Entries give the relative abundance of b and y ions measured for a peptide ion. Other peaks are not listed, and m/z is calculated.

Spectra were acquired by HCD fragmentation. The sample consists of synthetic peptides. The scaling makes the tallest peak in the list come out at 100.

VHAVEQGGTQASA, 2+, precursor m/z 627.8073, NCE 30
```
#1 m/z: 177.087 Int.: 100 "y2"
#2 m/z: 539.767 Int.: 92 "b11^2"
#3 m/z: 237.135 Int.: 53 "b2"
#4 m/z: 664.341 Int.: 48 "b6"
#5 m/z: 1078.528 Int.: 44 "b11"
#6 m/z: 879.432 Int.: 43 "b9"
#7 m/z: 1007.490 Int.: 42 "b10"
#8 m/z: 504.249 Int.: 39 "b10^2"
#9 m/z: 778.384 Int.: 38 "b8"
#10 m/z: 536.283 Int.: 36 "b5"
#11 m/z: 440.220 Int.: 35 "b9^2"
#12 m/z: 407.240 Int.: 28 "b4"
#13 m/z: 308.172 Int.: 23 "b3"
#14 m/z: 361.185 Int.: 20 "b7^2"
```

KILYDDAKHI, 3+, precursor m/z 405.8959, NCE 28
```
#1 m/z: 234.650 Int.: 100 "y4^2"
#2 m/z: 487.751 Int.: 60 "y8^2"
#3 m/z: 269.161 Int.: 47 "y2"
#4 m/z: 861.410 Int.: 40 "y7"
#5 m/z: 698.347 Int.: 36 "y6"
#6 m/z: 431.209 Int.: 28 "y7^2"
#7 m/z: 544.293 Int.: 27 "y9^2"
#8 m/z: 292.164 Int.: 25 "y5^2"
#9 m/z: 132.102 Int.: 24 "y1"
#10 m/z: 397.256 Int.: 16 "y3"
#11 m/z: 468.293 Int.: 16 "y4"
#12 m/z: 583.320 Int.: 16 "y5"
#13 m/z: 355.270 Int.: 15 "b3"
#14 m/z: 748.388 Int.: 11 "b6"
#15 m/z: 242.186 Int.: 7 "b2"
#16 m/z: 518.334 Int.: 7 "b4"
#17 m/z: 542.793 Int.: 7 "b9^2"
#18 m/z: 633.361 Int.: 7 "b5"
#19 m/z: 974.494 Int.: 6 "y8"
#20 m/z: 349.677 Int.: 4 "y6^2"
#21 m/z: 947.520 Int.: 4 "b8"
#22 m/z: 819.425 Int.: 2 "b7"
```

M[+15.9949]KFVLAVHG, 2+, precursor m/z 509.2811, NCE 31
```
#1 m/z: 213.098 Int.: 100 "y2"
#2 m/z: 742.425 Int.: 52 "y7"
#3 m/z: 276.138 Int.: 30 "b2"
#4 m/z: 805.464 Int.: 30 "b7"
#5 m/z: 595.356 Int.: 29 "y6"
#6 m/z: 496.288 Int.: 23 "y5"
#7 m/z: 423.206 Int.: 22 "b3"
#8 m/z: 471.765 Int.: 16 "b8^2"
#9 m/z: 383.204 Int.: 15 "y4"
#10 m/z: 706.396 Int.: 15 "b6"
#11 m/z: 312.167 Int.: 14 "y3"
#12 m/z: 522.274 Int.: 8 "b4"
#13 m/z: 435.763 Int.: 5 "y8^2"
#14 m/z: 635.359 Int.: 5 "b5"
#15 m/z: 870.520 Int.: 4 "y8"
#16 m/z: 403.236 Int.: 3 "b7^2"
#17 m/z: 353.701 Int.: 2 "b6^2"
```

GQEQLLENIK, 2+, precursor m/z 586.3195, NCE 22
```
#1 m/z: 186.087 Int.: 100 "b2"
#2 m/z: 986.552 Int.: 100 "y8"
#3 m/z: 616.366 Int.: 83 "y5"
#4 m/z: 503.282 Int.: 71 "y4"
#5 m/z: 729.451 Int.: 60 "y6"
#6 m/z: 857.509 Int.: 53 "y7"
#7 m/z: 315.130 Int.: 35 "b3"
#8 m/z: 556.273 Int.: 32 "b5"
#9 m/z: 374.240 Int.: 31 "y3"
#10 m/z: 493.779 Int.: 25 "y8^2"
#11 m/z: 147.113 Int.: 24 "y1"
#12 m/z: 669.357 Int.: 22 "b6"
#13 m/z: 443.188 Int.: 17 "b4"
#14 m/z: 260.197 Int.: 12 "y2"
#15 m/z: 1025.526 Int.: 12 "b9"
#16 m/z: 798.399 Int.: 10 "b7"
#17 m/z: 557.809 Int.: 7 "y9^2"
#18 m/z: 912.442 Int.: 4 "b8"
#19 m/z: 429.258 Int.: 2 "y7^2"
```